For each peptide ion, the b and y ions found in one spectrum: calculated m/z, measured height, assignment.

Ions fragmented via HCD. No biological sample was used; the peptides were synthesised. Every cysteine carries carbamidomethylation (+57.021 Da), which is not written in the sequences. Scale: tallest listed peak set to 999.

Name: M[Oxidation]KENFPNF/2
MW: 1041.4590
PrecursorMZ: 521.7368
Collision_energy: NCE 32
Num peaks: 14
166.0863 999 y1
276.1376 109 b2
280.1292 182 y2
333.6494 20 b5(2+)
377.1819 428 y3
382.1758 34 b6(2+)
405.1802 81 b3
439.1973 27 b7(2+)
519.2231 153 b4
524.2504 34 y4
638.2933 105 y5
666.2916 695 b5
877.3873 109 b7
895.4308 27 y7

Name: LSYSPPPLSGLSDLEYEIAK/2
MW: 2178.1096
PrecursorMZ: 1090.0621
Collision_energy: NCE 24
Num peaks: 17
147.1128 11 y1
218.1499 18 y2
331.2340 17 y3
364.1867 13 b3
451.2187 63 b4
548.2715 30 b5
816.4300 48 y15(2+)
864.9564 798 y16(2+)
865.4666 999 y7
908.4724 93 y17(2+)
942.4931 25 b9
1067.5255 17 y9
1237.6311 33 y11
1324.6631 27 y12
1534.7999 29 y14
1631.8527 61 y15
1728.9054 53 y16

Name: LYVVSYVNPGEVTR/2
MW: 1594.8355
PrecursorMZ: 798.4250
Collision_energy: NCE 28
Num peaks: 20
175.1190 77 y1
276.1666 35 y2
277.1547 999 b2
375.2350 48 y3
376.2231 642 b3
475.2915 77 b4
561.2829 39 y10(2+)
561.2991 39 y5
562.3235 87 b5
658.3519 474 y6
660.3513 53 y12(2+)
725.3868 83 b6
772.3948 553 y7
871.4632 506 y8
1034.5265 379 y9
1121.5586 787 y10
1220.6270 394 y11
1221.6150 320 b11
1319.6954 182 y12
1320.6835 132 b12

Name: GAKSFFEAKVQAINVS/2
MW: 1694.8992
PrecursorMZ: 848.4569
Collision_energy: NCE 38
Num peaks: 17
129.0659 191 b2
205.1183 179 y2
257.1608 490 b3
319.1612 47 y3
344.1928 999 b4
491.2613 508 b5
533.2900 130 b10(2+)
597.3193 54 b11(2+)
631.3409 92 y6
632.8379 102 b12(2+)
638.3297 338 b6
767.3723 311 b7
838.4094 558 b8
966.5043 282 b9
1065.5728 195 b10
1193.6313 97 b11
1264.6685 135 b12

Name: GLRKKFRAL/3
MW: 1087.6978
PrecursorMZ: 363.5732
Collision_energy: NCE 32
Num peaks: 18
132.1019 56 y1
171.1128 62 b2
203.1390 30 y2
292.2056 143 b5(2+)
317.7054 19 y5(2+)
327.2139 185 b3
359.2401 187 y3
365.7398 22 b6(2+)
381.7529 21 y6(2+)
443.7903 35 b7(2+)
455.3089 233 b4
459.8034 244 y7(2+)
506.3085 999 y4
516.3455 68 y8(2+)
583.4039 36 b5
634.4035 178 y5
730.4722 9 b6
762.4985 37 y6

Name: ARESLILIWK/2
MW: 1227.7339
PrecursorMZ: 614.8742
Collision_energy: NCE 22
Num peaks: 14
147.1128 198 y1
228.1455 42 b2
333.1921 724 y2
392.2398 88 b7(2+)
446.2762 128 y3
448.7818 114 b8(2+)
541.8215 102 b9(2+)
559.3602 85 y4
670.3882 149 b6
783.4723 221 b7
872.5604 27 y7
896.5564 999 b8
1001.6030 35 y8
1082.6357 315 b9

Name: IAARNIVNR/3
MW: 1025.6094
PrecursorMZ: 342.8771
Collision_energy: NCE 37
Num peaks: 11
175.1190 989 y1
185.1284 50 b2
289.1619 278 y2
386.2328 78 y6(2+)
388.2303 488 y3
412.2667 36 b4
421.7514 317 y7(2+)
457.2700 999 y8(2+)
501.3144 275 y4
526.3096 431 b5
615.3573 647 y5

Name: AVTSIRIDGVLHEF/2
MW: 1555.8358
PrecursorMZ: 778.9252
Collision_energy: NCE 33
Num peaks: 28
166.0863 50 y1
171.1128 71 b2
272.1605 16 b3
295.1288 18 y2
359.1925 11 b4
432.1878 345 y3
457.2587 13 b9(2+)
506.7929 17 b10(2+)
545.2719 75 y4
563.3350 11 b11(2+)
628.3777 39 b6
631.8644 360 b12(2+)
643.3486 11 y11(2+)
693.8724 45 y12(2+)
696.3857 371 b13(2+)
701.3617 45 y6
741.4617 15 b7
743.4066 15 y13(2+)
816.3887 10 y7
856.4887 196 b8
913.5101 84 b9
929.4727 13 y8
1012.5786 346 b10
1085.5739 20 y9
1125.6626 999 b11
1262.7216 51 b12
1285.6899 19 y11
1386.7375 28 y12

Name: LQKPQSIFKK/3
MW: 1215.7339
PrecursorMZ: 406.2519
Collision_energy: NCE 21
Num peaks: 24
147.1128 132 y1
211.6417 3 y3(2+)
242.1499 172 b2
268.1837 9 y4(2+)
275.2078 14 y2
298.1818 4 b5(2+)
311.6998 12 y5(2+)
341.6978 18 b6(2+)
370.2449 6 b3
375.7291 13 y6(2+)
398.2398 16 b7(2+)
422.2762 94 y3
424.2554 121 y7(2+)
471.7740 6 b8(2+)
488.3029 999 y8(2+)
535.8215 56 b9(2+)
552.3322 816 y9(2+)
595.3562 9 b5
622.3923 63 y5
682.3882 21 b6
750.4509 7 y6
795.4723 16 b7
847.5036 143 y7
942.5407 33 b8

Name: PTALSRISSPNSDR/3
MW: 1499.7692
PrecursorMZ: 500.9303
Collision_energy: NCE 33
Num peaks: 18
175.1190 111 y1
199.1077 79 b2
270.1448 20 b3
294.6404 29 y5(2+)
313.6847 11 b6(2+)
377.1779 9 y3
457.2587 7 b9(2+)
491.2209 16 y4
516.2651 9 y9(2+)
559.7811 94 y10(2+)
588.2736 44 y5
616.3231 165 y11(2+)
651.8417 709 y12(2+)
675.3057 22 y6
702.3655 999 y13(2+)
762.3376 30 y7
875.4218 24 y8
913.5101 9 b9

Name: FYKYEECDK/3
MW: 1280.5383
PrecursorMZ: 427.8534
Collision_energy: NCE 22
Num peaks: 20
147.1128 27 y1
211.5888 3 y3(2+)
262.1397 15 y2
276.1101 3 y4(2+)
301.6523 4 b4(2+)
311.1390 25 b2
340.6314 1 y5(2+)
366.1736 24 b5(2+)
422.1704 133 y3
430.6949 15 b6(2+)
486.2106 427 y7(2+)
510.7102 3 b7(2+)
551.2130 75 y4
567.7422 999 y8(2+)
602.2973 8 b4
680.2556 42 y5
731.3399 10 b5
843.3189 164 y6
860.3825 4 b6
971.4139 5 y7

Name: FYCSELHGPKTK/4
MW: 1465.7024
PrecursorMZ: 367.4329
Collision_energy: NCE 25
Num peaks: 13
147.1128 999 y1
260.8291 85 y7(3+)
265.6685 76 y5(2+)
311.1390 350 b2
334.1979 613 y6(2+)
386.1975 641 y10(3+)
390.7400 621 y7(2+)
440.5519 362 y11(3+)
455.2613 88 y8(2+)
498.7773 750 y9(2+)
530.3297 482 y5
578.7926 662 y10(2+)
667.3886 155 y6

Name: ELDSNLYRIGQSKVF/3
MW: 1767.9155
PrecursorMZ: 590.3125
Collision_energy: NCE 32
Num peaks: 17
166.0863 455 y1
197.1284 999 y3(2+)
243.1339 94 b2
265.1547 245 y2
393.2496 64 y3
467.7771 180 y8(2+)
480.2816 100 y4
549.3087 575 y9(2+)
605.8508 413 y10(2+)
608.3402 42 y5
662.8723 288 y11(2+)
665.3617 143 y6
706.3882 399 y12(2+)
763.9017 599 y13(2+)
778.4457 59 y7
820.4437 53 y14(2+)
1097.6102 46 y9